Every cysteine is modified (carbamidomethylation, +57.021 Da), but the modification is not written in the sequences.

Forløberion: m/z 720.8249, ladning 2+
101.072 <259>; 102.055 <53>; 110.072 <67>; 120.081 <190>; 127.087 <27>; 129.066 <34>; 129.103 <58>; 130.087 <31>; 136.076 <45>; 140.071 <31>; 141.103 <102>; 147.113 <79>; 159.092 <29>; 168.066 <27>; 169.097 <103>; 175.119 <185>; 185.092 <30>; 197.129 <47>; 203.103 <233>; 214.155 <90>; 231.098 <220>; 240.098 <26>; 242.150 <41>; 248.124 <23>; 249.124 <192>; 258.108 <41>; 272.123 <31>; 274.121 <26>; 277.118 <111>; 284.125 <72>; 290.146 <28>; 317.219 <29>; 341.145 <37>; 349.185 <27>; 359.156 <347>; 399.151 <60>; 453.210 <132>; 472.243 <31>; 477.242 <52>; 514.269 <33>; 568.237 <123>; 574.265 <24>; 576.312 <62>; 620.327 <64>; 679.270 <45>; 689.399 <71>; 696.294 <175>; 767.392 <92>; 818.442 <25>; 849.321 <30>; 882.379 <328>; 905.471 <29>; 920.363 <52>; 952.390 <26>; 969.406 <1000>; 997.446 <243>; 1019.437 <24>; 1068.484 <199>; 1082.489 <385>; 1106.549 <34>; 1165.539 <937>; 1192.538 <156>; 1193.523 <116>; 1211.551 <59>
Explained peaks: 175.119 y1 +R, 290.146 y2 +D, 453.210 y3 +Y, 568.237 y4 +D, 696.294 y5 +Q, 882.379 y6 +W, 969.406 y7 +S, 1082.489 y8 +I, 231.098 b2 +TE, 359.156 b3 +Q, 472.243 b4 +I, 679.270 y5-17, 1192.538 y9-18, 1193.523 y9-17, 341.145 b3-18, 203.103 a2, 214.155 internal-QI-28, 240.098 internal-EQ-18, 242.150 internal-QI, 258.108 internal-EQ, 274.121 internal-SW, 101.072 imm. Q, 102.055 imm. E, 136.076 imm. Y, 159.092 imm. W
Candidates, best first:
1. TEQISWQDYDR - 99%
Modified residues: none
Chemical formula: C62H89N17O23
Calculated monoisotopic mass: 1439.6317 Da
Backbone bonds with an ion: 9 of 10
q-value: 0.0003
Species: Enterobacter cloacae
Observed mass: 1439.635 Da
Order not fixed by the main ion series: T1-E2

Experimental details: Sample organism: Enterobacter cloacae. Cleavage enzyme: trypsin. Spectrometer: Q Exactive Plus. Processing: isotope clusters collapsed and converted to charge 1; other peaks left as measured.